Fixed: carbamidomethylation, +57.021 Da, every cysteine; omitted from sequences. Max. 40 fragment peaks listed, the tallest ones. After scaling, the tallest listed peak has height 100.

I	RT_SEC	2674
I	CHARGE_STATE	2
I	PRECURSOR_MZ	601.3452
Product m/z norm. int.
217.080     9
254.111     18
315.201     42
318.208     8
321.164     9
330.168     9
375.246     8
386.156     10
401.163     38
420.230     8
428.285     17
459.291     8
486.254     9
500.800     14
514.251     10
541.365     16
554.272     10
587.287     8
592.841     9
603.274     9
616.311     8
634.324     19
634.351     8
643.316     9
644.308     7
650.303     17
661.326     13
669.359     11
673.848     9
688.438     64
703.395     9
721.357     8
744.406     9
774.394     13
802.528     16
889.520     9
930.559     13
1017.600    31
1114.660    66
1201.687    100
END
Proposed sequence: SPSELFLLPAK
How sure: confident
Other possibilities: none in contention
Precursor mass error: +0.4 ppm
Intensity explained: 53%
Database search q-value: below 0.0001
Protein's organism: Caulobacter vibrioides
Order not shown by the fragments: P9-K11
Peak identities:
mz,ion
315.201,y3
428.285,y4
541.365,y5
688.438,y6
930.559,y8
1017.600,y9
1114.660,y10
401.163,b4
514.251,b5
661.326,b6
774.394,b7
254.111,b3-H2O
643.316,b6-H2O
486.254,a5
592.841,precursor-NH3²⁺
217.080,SE internal

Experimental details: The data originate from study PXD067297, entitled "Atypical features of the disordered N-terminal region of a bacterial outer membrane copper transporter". Species: Caulobacter vibrioides NA1000. The enzyme used for digestion was trypsin. The measurements were made on timsTOF Pro.